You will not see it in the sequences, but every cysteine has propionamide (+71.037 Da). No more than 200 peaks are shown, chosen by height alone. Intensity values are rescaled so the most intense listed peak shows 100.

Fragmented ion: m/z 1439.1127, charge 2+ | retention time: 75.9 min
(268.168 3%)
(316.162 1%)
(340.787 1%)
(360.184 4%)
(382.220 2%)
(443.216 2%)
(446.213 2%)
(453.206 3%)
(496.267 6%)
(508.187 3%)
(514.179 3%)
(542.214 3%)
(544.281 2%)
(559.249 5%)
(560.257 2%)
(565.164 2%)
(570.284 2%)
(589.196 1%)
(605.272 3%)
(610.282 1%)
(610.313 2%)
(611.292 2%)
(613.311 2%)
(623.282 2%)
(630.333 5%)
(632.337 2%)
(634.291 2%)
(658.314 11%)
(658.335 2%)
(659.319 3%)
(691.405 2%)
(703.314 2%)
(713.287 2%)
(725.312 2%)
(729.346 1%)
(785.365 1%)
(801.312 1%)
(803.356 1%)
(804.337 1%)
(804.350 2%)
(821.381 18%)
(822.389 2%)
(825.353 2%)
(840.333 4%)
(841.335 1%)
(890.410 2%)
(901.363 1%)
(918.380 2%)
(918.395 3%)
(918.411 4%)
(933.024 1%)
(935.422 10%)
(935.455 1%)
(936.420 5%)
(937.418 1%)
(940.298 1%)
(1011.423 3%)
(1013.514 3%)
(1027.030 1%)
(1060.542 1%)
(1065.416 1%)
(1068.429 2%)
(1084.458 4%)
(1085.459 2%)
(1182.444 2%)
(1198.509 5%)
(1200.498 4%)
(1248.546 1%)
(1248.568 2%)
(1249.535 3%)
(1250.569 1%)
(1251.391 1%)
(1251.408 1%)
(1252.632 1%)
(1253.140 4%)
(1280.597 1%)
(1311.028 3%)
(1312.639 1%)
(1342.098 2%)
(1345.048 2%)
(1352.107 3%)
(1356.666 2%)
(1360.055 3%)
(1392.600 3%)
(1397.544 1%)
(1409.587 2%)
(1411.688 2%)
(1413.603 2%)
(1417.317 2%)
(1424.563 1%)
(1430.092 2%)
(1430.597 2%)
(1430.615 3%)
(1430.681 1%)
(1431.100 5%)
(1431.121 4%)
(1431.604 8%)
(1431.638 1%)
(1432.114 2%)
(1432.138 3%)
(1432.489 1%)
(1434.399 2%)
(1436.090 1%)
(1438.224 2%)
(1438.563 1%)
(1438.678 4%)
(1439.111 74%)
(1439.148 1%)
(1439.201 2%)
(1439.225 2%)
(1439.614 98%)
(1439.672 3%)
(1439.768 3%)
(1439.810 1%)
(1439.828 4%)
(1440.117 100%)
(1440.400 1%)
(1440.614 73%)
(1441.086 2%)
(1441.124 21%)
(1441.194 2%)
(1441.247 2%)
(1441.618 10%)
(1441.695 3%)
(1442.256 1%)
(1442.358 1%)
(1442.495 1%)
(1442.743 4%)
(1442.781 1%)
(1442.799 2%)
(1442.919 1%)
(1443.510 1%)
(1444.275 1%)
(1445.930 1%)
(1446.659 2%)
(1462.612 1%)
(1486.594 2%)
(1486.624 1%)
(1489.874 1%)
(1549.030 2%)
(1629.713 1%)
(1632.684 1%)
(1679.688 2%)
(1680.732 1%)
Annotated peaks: 610.282 y_5, 725.312 y_6, 840.333 y_7, 1084.458 y_9, 1198.509 y_10, 559.249 b_5, 658.314 b_6, 821.381 b_7, 935.422 b_8, 1248.546 b_11, 1392.600 b_13, 542.214 b_5-NH3, 804.350 b_7-NH3, 918.395 b_8-NH3, 1430.092 prec-H2O²⁺, 1430.615 prec-NH3²⁺, 1439.111 prec²⁺, 560.257 b_5+i, 659.319 b_6+i, 822.389 b_7+i, 841.335 y_7+i, 936.420 b_8+i, 937.418 b_8+2i, 1085.459 y_9+i, 1430.597 prec-H2O²⁺+i, 1431.100 prec-H2O²⁺+2i, 1431.121 prec-NH3²⁺+i, 1431.604 prec-H2O²⁺+3i
Peptide: TSQQNVYNPSEGSTWNPFDDDNFSK
Assignment confidence: 0.90
Elemental formula: C124H173N33O47; Theoretical neutral mass: 2876.2162 Da; Protein match: AP2-associated protein kinase 1 (AAK1, Q2M2I8); Residues: 681-705; Organism: Homo sapiens; Neutral mass: 2876.211 Da

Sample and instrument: organism=Homo sapiens. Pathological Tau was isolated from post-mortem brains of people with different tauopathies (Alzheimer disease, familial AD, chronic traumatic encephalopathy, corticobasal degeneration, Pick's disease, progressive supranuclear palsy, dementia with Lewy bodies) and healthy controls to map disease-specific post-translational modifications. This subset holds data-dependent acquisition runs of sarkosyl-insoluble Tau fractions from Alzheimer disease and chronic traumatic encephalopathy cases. Sample conditions: material: cerebral cortex; clinical group: chronic traumatic encephalopathy; extract: sarkosyl-insoluble fraction. Digestion protease: trypsin. Mass spectrometer used: timsTOF Pro.